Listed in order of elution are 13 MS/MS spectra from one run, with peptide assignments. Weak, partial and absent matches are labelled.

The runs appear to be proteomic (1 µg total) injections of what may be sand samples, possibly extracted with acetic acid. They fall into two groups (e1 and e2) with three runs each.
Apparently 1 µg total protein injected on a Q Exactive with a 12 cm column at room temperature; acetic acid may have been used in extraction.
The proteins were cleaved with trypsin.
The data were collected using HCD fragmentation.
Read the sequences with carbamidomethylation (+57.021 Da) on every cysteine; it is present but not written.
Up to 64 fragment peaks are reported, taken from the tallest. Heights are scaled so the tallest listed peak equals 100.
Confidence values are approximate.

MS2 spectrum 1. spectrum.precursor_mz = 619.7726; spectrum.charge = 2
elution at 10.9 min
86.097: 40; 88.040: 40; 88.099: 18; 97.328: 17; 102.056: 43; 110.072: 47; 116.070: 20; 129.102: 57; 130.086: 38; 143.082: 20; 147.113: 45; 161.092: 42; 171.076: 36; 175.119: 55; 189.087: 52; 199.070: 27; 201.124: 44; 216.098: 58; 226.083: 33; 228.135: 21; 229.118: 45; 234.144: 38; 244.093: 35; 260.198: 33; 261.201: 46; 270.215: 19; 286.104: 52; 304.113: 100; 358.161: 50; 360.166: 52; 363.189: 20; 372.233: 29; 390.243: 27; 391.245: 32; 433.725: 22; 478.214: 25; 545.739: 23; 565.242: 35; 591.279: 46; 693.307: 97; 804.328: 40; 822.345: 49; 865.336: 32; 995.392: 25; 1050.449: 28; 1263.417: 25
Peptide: TSDLEGASDESK
Conf.: confident
Modified residues: none
Calculated monoisotopic mass: 1237.5310 Da
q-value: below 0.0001
Neutral mass: 1237.531 Da
Interpreted peaks: 147.113 (y1), 234.144 (y2), 363.189 (y3), 478.214 (y4), 565.242 (y5), 693.307 (y7), 822.345 (y8), 1050.449 (y10), 189.087 (b2), 304.113 (b3), 129.102 (y1-H2O), 130.086 (y1-NH3), 804.328 (y8-H2O), 171.076 (b2-H2O), 286.104 (b3-H2O), 161.092 (a2), 201.124 (int DL-CO), 216.098 (int GAS), 229.118 (int DL), 358.161 (int DLE), 86.097 (imm(L/I)), 88.040 (imm(D)), 102.056 (imm(E))

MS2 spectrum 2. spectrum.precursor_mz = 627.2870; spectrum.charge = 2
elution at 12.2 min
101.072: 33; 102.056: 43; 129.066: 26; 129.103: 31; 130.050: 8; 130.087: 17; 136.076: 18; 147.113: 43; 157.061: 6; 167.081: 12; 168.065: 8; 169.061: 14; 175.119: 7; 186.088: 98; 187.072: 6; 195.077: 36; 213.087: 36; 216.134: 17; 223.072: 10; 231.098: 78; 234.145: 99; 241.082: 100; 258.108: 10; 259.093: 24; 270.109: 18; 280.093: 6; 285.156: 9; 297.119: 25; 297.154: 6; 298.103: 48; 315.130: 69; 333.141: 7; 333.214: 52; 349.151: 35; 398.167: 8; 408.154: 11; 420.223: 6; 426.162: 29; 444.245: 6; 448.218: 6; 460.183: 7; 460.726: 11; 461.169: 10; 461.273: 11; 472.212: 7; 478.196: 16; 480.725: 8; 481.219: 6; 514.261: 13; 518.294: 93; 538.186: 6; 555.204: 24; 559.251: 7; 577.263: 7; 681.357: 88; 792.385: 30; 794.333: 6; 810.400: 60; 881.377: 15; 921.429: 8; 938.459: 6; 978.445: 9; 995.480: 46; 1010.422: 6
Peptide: EEGQEYGQVSK
Conf.: confident
Modified residues: none
Calculated monoisotopic mass: 1252.5572 Da
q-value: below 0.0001
Neutral mass: 1252.559 Da
Interpreted peaks: 147.113 (y1), 234.145 (y2), 333.214 (y3), 461.273 (y4), 518.294 (y5), 681.357 (y6), 810.400 (y7), 938.459 (y8), 995.480 (y9), 259.093 (b2), 129.103 (y1-H2O), 130.087 (y1-NH3), 216.134 (y2-H2O), 444.245 (y4-NH3), 792.385 (y7-H2O), 921.429 (y8-NH3), 460.726 (y8-H2O(2+)), 978.445 (y9-NH3), 241.082 (b2-H2O), 298.103 (b3-H2O), 426.162 (b4-H2O), 555.204 (b5-H2O), 102.056 (a1), 231.098 (a2), 169.061 (int EG-H2O), 186.088 (int GQ), 187.072 (int EG), 258.108 (int QE), 285.156 (int GQV), 297.119 (int EGQ-H2O), 315.130 (int EGQ), 349.151 (int YGQ), 448.218 (int YGQV), 478.196 (int GQEY), 101.072 (imm(Q)), 136.076 (imm(Y))

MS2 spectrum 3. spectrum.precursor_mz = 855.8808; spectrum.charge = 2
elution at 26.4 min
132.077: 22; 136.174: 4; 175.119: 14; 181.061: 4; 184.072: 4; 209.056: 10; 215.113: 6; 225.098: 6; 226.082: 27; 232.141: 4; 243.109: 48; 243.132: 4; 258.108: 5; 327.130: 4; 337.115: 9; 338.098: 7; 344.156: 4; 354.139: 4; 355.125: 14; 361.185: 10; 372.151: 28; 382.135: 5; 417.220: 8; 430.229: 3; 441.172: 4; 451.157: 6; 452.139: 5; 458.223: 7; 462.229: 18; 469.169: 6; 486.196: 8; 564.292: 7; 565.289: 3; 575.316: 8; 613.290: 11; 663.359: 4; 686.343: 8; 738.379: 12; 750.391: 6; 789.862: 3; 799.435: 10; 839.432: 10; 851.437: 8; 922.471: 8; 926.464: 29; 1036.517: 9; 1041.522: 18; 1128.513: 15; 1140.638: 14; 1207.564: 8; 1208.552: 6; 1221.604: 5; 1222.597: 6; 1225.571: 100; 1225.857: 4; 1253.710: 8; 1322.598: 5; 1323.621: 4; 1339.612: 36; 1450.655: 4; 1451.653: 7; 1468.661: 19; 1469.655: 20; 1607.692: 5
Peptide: NQENPSDSTYLTGER
Conf.: confident
Modified residues: none
Calculated monoisotopic mass: 1709.7493 Da
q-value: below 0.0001
Neutral mass: 1709.747 Da
Interpreted peaks: 175.119 (y1), 361.185 (y3), 462.229 (y4), 575.316 (y5), 738.379 (y6), 839.432 (y7), 926.464 (y8), 1128.513 (y10), 1225.571 (y11), 613.290 (y11(2+)), 1339.612 (y12), 1468.661 (y13), 243.109 (b2), 372.151 (b3), 486.196 (b4), 1207.564 (y11-H2O), 1208.552 (y11-NH3), 1322.598 (y12-NH3), 1450.655 (y13-H2O), 789.862 (y14-H2O(2+)), 225.098 (b2-H2O), 226.082 (b2-NH3), 354.139 (b3-H2O), 355.125 (b3-NH3), 469.169 (b4-NH3), 215.113 (a2), 344.156 (a3), 258.108 (int QE), 1451.653 (y13-H2O+i), 1469.655 (y13+i)
Further peaks fit a co-eluting peptide: AGGSGGTGQNATSVFGGAGR, charge 2, m/z 854.90; its peaks: 232.141 (y2), 417.220 (y5), 564.292 (y6), 663.359 (y7), 750.391 (y8), 851.437 (y9), 922.471 (y10), 1036.517 (y11), 1221.604 (y13)

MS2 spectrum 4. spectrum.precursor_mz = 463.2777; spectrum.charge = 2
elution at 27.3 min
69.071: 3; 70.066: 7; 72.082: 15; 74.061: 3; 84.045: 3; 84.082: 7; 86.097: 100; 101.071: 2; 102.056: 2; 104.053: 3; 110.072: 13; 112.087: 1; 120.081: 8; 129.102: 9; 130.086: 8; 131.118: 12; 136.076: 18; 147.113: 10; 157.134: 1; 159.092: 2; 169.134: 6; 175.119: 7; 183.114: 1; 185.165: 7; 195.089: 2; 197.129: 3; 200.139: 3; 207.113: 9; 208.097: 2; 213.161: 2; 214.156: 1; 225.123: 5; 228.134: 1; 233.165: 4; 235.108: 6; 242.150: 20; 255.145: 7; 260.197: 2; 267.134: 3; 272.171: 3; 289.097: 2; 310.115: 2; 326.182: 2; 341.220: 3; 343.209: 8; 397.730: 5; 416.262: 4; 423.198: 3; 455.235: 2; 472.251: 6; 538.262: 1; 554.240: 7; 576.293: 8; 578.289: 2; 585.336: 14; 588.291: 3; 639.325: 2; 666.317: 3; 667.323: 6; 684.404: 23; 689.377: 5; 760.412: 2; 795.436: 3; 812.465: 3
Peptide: IQVLEAPR
Conf.: confident
Modified residues: none
Calculated monoisotopic mass: 924.5393 Da
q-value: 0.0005
Neutral mass: 924.541 Da
Interpreted peaks: 175.119 (y1), 272.171 (y2), 343.209 (y3), 472.251 (y4), 585.336 (y5), 684.404 (y6), 812.465 (y7), 242.150 (b2), 341.220 (b3), 255.145 (y2-NH3), 326.182 (y3-NH3), 795.436 (y7-NH3), 397.730 (y7-H2O(2+)), 225.123 (b2-NH3), 214.156 (a2), 185.165 (int VL-CO), 200.139 (int QV-CO), 213.161 (int VL), 228.134 (int QV), 70.066 (imm(P)), 72.082 (imm(V)), 84.045 (imm(E-H2O)), 86.097 (imm(L/I)), 101.071 (imm(Q)), 102.056 (imm(E)), 112.087 (imm(R-NH3))
Further peaks fit a co-eluting peptide: YAICGAIR, charge 2, m/z 462.24; its peaks: 235.108 (b2), 416.262 (y4), 576.293 (y5), 689.377 (y6), 760.412 (y7)

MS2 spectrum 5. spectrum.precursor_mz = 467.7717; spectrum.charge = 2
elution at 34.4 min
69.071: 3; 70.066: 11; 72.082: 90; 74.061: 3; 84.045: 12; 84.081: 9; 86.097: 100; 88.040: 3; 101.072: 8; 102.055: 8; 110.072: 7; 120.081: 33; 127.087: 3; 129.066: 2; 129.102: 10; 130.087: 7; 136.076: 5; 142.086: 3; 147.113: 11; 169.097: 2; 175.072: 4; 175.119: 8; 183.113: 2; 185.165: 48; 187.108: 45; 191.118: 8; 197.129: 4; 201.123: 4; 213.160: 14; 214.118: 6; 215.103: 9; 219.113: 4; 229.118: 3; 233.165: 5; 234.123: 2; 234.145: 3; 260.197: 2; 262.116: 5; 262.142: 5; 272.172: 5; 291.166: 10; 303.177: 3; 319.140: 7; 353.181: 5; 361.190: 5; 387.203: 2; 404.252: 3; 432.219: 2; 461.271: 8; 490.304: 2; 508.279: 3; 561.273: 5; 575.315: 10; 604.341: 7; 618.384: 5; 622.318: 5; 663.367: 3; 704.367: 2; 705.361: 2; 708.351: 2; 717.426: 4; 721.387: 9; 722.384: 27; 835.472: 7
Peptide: VLFNGIGSK
Conf.: confident
Modified residues: none
Calculated monoisotopic mass: 933.5284 Da
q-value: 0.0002
Neutral mass: 933.529 Da
Interpreted peaks: 147.113 (y1), 234.145 (y2), 291.166 (y3), 404.252 (y4), 461.271 (y5), 575.315 (y6), 722.384 (y7), 835.472 (y8), 213.160 (b2), 129.102 (y1-H2O), 130.087 (y1-NH3), 704.367 (y7-H2O), 705.361 (y7-NH3), 353.181 (y7-NH3(2+)), 185.165 (a2), 319.140 (int FNG), 72.082 (imm(V)), 84.081 (imm(K-NH3)), 86.097 (imm(L/I)), 120.081 (imm(F))

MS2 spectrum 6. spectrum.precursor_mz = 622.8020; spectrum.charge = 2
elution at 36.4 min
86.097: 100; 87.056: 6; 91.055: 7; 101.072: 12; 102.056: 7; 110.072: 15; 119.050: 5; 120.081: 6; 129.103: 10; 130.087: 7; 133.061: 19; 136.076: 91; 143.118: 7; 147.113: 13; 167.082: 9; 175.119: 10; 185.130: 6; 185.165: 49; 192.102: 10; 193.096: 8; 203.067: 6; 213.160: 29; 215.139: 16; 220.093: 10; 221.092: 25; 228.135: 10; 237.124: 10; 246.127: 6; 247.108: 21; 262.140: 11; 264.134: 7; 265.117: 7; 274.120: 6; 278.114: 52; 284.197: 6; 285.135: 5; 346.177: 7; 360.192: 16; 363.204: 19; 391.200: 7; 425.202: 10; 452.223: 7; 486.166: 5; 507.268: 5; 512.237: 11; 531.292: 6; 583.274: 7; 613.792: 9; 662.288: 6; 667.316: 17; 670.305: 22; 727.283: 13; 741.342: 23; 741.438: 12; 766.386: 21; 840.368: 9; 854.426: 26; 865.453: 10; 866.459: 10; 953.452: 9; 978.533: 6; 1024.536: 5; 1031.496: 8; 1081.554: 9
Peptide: QMEDPIELNR
Conf.: likely
Neutral mass: 1243.589 Da
Interpreted peaks: 175.119 (y1), 531.292 (y4), 741.438 (y6), 486.166 (b4-H2O), 101.072 (a1), 613.792 (precursor-H2O(2+)), 86.097 (imm(L/I)), 87.056 (imm(N)), 102.056 (imm(E))

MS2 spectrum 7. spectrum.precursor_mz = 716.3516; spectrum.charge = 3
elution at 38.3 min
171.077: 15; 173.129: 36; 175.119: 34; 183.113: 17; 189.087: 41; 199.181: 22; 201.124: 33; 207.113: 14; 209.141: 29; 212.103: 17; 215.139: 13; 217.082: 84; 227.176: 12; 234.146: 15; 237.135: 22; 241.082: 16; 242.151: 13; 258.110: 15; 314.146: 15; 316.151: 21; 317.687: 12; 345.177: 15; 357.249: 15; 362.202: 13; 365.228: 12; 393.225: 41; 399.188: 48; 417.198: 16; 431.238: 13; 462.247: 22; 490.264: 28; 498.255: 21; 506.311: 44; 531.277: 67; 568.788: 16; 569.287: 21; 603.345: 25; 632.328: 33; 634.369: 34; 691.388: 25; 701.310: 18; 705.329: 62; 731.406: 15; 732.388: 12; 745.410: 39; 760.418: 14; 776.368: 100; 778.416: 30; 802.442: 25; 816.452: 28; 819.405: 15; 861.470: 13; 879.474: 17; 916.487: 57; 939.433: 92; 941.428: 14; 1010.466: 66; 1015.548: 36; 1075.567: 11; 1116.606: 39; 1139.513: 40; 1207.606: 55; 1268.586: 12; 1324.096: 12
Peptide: ISEAADNIEEGTTAITPSAEK
Conf.: probable
Modified residues: none
Calculated monoisotopic mass: 2146.0277 Da
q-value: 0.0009
Neutral mass: 2146.033 Da
Interpreted peaks: 531.277 (y5), 632.328 (y6), 745.410 (y7), 816.452 (y8), 1075.567 (y11), 201.124 (b2), 701.310 (b7), 417.198 (y4-NH3), 183.113 (b2-H2O), 173.129 (a2)
Further peaks fit a co-eluting peptide: SEVTVNAQLQQSK, charge 2, m/z 716.38; its peaks: 217.082 (b2), 234.146 (y2), 316.151 (b3), 362.202 (y3), 490.264 (y4), 603.345 (y5), 731.406 (y6), 802.442 (y7), 916.487 (y8), 1116.606 (y10)

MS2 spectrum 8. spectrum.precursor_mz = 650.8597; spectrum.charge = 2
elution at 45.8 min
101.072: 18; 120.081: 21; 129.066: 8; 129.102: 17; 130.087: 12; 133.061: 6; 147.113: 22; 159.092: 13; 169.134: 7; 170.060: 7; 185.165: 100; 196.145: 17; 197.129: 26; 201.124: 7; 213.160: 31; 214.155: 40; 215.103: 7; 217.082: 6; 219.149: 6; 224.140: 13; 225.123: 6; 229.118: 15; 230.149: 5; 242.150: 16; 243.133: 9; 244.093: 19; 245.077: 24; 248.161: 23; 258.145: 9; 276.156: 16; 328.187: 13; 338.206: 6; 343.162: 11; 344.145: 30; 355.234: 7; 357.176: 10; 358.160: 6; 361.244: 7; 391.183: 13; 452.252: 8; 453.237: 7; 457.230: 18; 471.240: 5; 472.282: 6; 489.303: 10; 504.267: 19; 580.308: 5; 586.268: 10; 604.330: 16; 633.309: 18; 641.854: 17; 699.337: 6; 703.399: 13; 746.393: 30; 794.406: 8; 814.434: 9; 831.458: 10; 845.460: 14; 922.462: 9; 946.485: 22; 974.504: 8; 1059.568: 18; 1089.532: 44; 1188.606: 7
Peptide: QLLDQVDQITK
Conf.: confident
Modified residues: none
Calculated monoisotopic mass: 1299.7034 Da
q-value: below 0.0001
Neutral mass: 1299.705 Da
Interpreted peaks: 147.113 (y1), 248.161 (y2), 361.244 (y3), 489.303 (y4), 604.330 (y5), 703.399 (y6), 831.458 (y7), 946.485 (y8), 1059.568 (y9), 242.150 (b2), 355.234 (b3), 129.102 (y1-H2O), 130.087 (y1-NH3), 230.149 (y2-H2O), 472.282 (y4-NH3), 814.434 (y7-NH3), 224.140 (b2-H2O), 225.123 (b2-NH3), 338.206 (b3-NH3), 452.252 (b4-H2O), 453.237 (b4-NH3), 580.308 (b5-H2O), 794.406 (b7-H2O), 922.462 (b8-H2O), 101.072 (a1), 214.155 (a2), 641.854 (precursor-H2O(2+)), 343.162 (int DQV), 357.176 (int LDQ)
Further peaks fit a co-eluting peptide: LVDEVIELDEK, charge 2, m/z 651.34; its peaks: 213.160 (b2), 276.156 (y2), 328.187 (b3), 391.183 (y3), 457.230 (b4), 504.267 (y4), 633.309 (y5), 746.393 (y6), 845.460 (y7), 974.504 (y8), 1089.532 (y9), 1188.606 (y10)

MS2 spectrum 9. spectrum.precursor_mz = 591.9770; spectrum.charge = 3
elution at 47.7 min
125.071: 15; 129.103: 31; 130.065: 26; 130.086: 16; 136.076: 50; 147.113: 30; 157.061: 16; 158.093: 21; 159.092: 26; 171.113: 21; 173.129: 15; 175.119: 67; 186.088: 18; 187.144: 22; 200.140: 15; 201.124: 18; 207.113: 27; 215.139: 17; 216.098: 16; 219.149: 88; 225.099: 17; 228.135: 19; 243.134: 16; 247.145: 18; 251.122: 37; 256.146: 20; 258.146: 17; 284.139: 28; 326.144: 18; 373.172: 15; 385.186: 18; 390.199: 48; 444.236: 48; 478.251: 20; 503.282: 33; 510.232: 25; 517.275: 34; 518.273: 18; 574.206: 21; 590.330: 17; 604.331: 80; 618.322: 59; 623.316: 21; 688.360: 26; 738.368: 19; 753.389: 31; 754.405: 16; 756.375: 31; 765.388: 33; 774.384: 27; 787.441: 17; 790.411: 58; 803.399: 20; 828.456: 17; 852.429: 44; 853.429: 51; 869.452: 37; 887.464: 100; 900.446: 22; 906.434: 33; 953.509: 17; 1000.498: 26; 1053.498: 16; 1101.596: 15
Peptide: FVTSHTTLPWTLNEK
Conf.: confident
Modified residues: none
Calculated monoisotopic mass: 1772.9097 Da
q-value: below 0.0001
Neutral mass: 1772.909 Da
Interpreted peaks: 147.113 (y1), 390.199 (y3), 503.282 (y4), 604.331 (y5), 790.411 (y6), 1101.596 (y9), 247.145 (b2), 774.384 (b7), 887.464 (b8), 444.236 (b8(2+)), 129.103 (y1-H2O), 130.086 (y1-NH3), 258.146 (y2-H2O), 373.172 (y3-NH3), 756.375 (b7-H2O), 869.452 (b8-H2O), 219.149 (a2), 326.144 (int TSH), 385.186 (int PWT), 159.092 (imm(W))

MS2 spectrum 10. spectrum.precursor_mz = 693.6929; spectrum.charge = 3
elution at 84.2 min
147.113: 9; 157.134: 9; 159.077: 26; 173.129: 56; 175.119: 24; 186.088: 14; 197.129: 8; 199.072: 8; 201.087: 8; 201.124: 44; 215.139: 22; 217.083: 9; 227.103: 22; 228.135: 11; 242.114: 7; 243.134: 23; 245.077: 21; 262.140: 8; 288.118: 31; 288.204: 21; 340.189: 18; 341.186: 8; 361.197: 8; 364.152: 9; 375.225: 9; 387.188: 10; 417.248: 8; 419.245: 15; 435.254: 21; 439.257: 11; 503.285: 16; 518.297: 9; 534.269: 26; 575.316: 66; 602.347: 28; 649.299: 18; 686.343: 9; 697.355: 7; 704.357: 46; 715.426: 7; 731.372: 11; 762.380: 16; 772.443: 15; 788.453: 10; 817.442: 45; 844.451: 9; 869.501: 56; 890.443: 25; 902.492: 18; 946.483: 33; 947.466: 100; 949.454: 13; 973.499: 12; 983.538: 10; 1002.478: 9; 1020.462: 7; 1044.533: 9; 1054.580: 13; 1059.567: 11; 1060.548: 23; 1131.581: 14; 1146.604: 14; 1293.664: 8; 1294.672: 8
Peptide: LESEFTEDLLNSVVQLDK
Conf.: probable
Modified residues: none
Calculated monoisotopic mass: 2078.0419 Da
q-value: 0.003
Neutral mass: 2078.057 Da
Interpreted peaks: 147.113 (y1), 262.140 (y2), 375.225 (y3), 503.285 (y4), 602.347 (y5), 788.453 (y7), 902.492 (y8), 243.134 (b2), 215.139 (a2)
Further peaks fit a co-eluting peptide: EDLPEIVVMANPGLQIWR, charge 3, m/z 694.03; its peaks: 175.119 (y1), 245.077 (b2), 361.197 (y2), 715.426 (y5), 772.443 (y6), 869.501 (y7), 983.538 (y8), 1054.580 (y9)

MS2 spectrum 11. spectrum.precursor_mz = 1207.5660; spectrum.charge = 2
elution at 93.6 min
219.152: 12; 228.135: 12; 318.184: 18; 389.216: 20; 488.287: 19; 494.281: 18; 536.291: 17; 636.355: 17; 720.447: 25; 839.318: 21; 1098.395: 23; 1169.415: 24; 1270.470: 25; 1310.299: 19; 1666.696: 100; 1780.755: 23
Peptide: FVAGFLLPWLTAGSDSDEMDDK
Conf.: probable
Modified residues: none
Calculated monoisotopic mass: 2413.1148 Da
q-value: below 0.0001
Neutral mass: 2413.117 Da
Interpreted peaks: 839.318 (y7), 1098.395 (y10), 1169.415 (y11), 1270.470 (y12), 1666.696 (y15), 318.184 (b3), 219.152 (a2), 228.135 (int VAG)

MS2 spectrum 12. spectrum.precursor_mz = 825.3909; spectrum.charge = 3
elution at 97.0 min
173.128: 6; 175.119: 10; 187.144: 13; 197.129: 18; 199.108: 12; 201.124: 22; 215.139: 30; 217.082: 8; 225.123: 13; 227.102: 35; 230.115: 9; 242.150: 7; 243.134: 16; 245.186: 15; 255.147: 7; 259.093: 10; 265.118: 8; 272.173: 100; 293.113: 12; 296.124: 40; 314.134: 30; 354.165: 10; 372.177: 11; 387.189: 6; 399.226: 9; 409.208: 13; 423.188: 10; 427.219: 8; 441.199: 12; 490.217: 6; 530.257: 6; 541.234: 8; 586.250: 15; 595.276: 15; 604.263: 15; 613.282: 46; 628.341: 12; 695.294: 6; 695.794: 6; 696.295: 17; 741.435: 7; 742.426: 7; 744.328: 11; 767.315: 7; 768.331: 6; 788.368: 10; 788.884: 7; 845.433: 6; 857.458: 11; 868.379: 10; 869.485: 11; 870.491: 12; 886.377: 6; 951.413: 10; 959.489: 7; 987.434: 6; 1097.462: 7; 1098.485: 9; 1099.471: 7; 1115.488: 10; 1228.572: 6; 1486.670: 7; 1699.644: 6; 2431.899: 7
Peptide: EIESYYTTQIEEMPESIADLI
Conf.: probable
Modified residues: none
Calculated monoisotopic mass: 2473.1458 Da
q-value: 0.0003
Neutral mass: 2473.151 Da
Interpreted peaks: 245.186 (y2), 857.458 (y8), 243.134 (b2), 372.177 (b3), 886.377 (b7), 987.434 (b8), 1115.488 (b9), 1228.572 (b10), 1486.670 (b12), 225.123 (b2-H2O), 354.165 (b3-H2O), 441.199 (b4-H2O), 604.263 (b5-H2O), 767.315 (b6-H2O), 868.379 (b7-H2O), 215.139 (a2), 296.124 (int PES-H2O), 314.134 (int PES), 387.189 (int SIAD), 427.219 (int PESI), 613.282 (int PESIAD)

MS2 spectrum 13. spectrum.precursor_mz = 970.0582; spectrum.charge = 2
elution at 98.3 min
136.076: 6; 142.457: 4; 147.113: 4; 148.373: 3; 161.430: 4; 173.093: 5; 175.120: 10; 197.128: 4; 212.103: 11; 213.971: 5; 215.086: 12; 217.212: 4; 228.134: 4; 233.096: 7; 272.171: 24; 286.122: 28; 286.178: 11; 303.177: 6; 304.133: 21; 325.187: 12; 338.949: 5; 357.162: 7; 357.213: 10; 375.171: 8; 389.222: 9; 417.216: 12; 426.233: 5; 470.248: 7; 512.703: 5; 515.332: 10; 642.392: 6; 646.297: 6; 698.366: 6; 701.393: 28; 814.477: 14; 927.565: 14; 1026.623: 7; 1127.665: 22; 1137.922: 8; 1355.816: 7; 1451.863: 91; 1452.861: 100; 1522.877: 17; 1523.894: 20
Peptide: MTALAPNLTVLLGELVGAR
Conf.: confident
Modified residues: none
Calculated monoisotopic mass: 1938.0972 Da
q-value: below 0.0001
Neutral mass: 1938.102 Da
Interpreted peaks: 175.120 (y1), 303.177 (y3), 515.332 (y5), 701.393 (y7), 814.477 (y8), 927.565 (y9), 1026.623 (y10), 1127.665 (y11), 1451.863 (y14), 1522.877 (y15), 233.096 (b2), 304.133 (b3), 417.216 (b4), 215.086 (b2-H2O), 286.122 (b3-H2O), 470.248 (b5-H2O), 389.222 (a4), 173.093 (int TA), 212.103 (int PN), 228.134 (int NL), 286.178 (int TAL), 325.187 (int PNL), 357.213 (int TALA), 426.233 (int PNLT), 1452.861 (y14+i)